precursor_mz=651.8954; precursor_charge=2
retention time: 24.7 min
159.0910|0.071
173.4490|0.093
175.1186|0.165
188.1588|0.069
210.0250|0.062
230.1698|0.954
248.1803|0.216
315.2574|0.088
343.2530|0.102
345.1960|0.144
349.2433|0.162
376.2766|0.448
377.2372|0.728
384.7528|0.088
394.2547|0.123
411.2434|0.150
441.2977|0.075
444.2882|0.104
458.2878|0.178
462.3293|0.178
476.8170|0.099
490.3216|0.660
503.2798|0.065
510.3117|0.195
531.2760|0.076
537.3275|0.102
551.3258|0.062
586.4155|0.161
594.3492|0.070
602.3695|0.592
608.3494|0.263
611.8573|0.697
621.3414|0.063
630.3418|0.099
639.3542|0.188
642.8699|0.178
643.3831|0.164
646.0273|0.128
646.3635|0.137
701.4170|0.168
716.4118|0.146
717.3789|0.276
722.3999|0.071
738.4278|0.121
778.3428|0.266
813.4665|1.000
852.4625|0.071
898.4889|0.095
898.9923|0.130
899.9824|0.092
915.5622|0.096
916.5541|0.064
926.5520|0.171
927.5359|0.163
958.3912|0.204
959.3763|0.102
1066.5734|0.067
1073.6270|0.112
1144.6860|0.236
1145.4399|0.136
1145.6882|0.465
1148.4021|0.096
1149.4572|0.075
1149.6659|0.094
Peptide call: (+229.16)-FLPNPEK(+229.16)
Posterior probability: 95%
Modified residues: a TMT 6/10/11-plex tag on the N-terminus and a TMT 6/10/11-plex tag on K7
Molecular formula: C56[13C]8H101N11[15N]2O15
Error: +1.0 ppm
Cleavages seen: 5 of 6
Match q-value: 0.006
Order not fixed by the main ion series: P5-E6
Interpreted peaks:
376.28: y1
602.37: y3
716.41: y4
813.47: y5
926.55: y6
377.24: b1
490.32: b2
701.42: b4
349.24: a1
462.33: a2
643.38: parent-NH3++
230.17: tag ion

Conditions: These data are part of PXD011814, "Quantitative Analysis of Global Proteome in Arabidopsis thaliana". Sample organism: Arabidopsis thaliana. The digestion used trypsin. MS instrument: Q Exactive | fragmentation: HCD.